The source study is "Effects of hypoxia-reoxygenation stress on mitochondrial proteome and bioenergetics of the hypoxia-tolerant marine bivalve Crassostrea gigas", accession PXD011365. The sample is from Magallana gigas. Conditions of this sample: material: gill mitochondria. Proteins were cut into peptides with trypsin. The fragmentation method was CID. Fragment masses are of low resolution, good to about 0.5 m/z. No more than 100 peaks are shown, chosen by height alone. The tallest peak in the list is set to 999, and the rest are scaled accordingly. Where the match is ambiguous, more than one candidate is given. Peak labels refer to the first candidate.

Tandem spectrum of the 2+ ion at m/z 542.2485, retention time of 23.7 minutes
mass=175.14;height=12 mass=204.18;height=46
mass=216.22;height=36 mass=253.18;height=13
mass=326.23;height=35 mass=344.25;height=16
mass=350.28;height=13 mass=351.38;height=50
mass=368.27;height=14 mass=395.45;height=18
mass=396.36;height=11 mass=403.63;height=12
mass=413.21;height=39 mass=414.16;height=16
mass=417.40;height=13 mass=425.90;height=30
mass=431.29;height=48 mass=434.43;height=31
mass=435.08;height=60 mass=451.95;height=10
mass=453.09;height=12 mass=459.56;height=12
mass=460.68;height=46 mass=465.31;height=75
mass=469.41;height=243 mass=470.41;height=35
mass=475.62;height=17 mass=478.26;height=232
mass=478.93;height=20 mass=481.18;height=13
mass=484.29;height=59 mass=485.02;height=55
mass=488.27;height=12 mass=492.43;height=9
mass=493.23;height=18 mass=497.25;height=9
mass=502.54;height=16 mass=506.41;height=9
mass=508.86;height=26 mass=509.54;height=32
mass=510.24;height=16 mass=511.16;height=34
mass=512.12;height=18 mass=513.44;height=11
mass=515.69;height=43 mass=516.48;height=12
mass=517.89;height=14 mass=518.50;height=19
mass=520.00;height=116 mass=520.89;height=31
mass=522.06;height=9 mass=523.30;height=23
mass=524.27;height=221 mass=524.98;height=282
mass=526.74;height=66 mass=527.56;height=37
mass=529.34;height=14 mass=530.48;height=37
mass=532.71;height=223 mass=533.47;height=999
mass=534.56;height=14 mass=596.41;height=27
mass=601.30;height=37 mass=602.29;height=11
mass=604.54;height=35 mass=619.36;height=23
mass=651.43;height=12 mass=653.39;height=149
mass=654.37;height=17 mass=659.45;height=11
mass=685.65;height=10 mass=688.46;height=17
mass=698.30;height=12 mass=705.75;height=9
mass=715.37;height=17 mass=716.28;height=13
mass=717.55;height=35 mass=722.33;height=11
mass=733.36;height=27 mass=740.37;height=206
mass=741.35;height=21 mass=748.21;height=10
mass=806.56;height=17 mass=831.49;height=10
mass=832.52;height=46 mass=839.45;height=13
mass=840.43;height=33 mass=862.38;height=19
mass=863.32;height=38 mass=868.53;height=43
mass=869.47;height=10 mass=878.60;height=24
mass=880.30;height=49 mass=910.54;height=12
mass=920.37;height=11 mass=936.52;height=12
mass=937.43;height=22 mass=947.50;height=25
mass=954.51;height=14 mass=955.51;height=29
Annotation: 204.18 (y2), 216.22 (b3), 326.23 (b4-H2O), 351.38 (y3), 413.21 (b5-H2O), 431.29 (b5), 465.31 (y4), 469.41 (y9-H2O^2), 478.26 (y9^2), 533.47 (precursor-H2O^2), 596.41 (y5), 601.30 (b7-H2O), 619.36 (b7), 653.39 (y6), 654.37 (y6 M+1), 733.36 (b8), 740.37 (y7), 741.35 (y7 M+1), 863.32 (b9-NH3), 868.53 (y8), 869.47 (y8 M+1), 937.43 (b10), 955.51 (y9)
Suggested sequence: GASQSGMNFGK
Estimated confidence: 0.99
Other possibilities: none
Theoretical neutral mass: 1082.4815 Da; Error: +0.9 ppm; Explained intensity: 51%; Bond coverage: 9 of 10; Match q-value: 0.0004; Measured neutral mass: 1082.482 Da; Stretches of unproven order: G1-A2